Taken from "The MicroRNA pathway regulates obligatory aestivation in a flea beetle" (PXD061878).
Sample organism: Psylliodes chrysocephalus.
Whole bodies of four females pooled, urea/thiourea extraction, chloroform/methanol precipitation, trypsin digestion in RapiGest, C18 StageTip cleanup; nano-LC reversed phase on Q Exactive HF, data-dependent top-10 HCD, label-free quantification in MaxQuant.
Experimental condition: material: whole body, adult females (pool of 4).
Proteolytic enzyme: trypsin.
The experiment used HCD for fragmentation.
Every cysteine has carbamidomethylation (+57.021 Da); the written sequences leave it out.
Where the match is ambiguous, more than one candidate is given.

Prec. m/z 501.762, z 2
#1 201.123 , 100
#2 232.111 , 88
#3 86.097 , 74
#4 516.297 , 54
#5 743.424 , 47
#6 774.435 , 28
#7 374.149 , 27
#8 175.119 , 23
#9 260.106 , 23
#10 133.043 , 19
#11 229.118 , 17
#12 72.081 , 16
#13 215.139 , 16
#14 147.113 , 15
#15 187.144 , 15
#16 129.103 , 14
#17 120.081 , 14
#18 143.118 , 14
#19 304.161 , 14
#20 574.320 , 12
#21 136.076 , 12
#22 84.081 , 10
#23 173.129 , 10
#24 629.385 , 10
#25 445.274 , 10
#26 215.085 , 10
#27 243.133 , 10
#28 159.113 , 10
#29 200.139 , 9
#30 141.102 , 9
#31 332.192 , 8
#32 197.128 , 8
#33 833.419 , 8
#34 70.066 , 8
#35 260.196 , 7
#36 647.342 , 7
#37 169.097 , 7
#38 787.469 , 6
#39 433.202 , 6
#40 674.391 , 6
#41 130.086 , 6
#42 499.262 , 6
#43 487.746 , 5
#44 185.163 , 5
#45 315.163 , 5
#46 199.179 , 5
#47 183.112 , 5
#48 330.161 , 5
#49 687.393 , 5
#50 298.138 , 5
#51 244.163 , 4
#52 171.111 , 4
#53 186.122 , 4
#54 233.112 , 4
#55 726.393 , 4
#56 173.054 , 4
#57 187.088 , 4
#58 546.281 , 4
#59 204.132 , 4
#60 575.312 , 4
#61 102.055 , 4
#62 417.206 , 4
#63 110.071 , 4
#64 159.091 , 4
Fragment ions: 232.11 = a2, 86.10 = Imm-L/I, 516.30 = y4, 743.42 = y6, 374.15 = b3, 175.12 = y1, 260.11 = b2, 133.04 = a1, 72.08 = Imm-V, 629.39 = y5, 70.07 = Imm-P, 726.39 = y6-NH3
Shortlist:
1. CVNIPLMR | fairly high
Modified residues: only the fixed ones
Matched intensity: 43%
Bond coverage: 4 of 7
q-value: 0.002
Protein: Sidoreflexin (PSYICH_LOCUS7714, A0A9P0CYQ5)
Protein's organism: Psylliodes chrysocephalus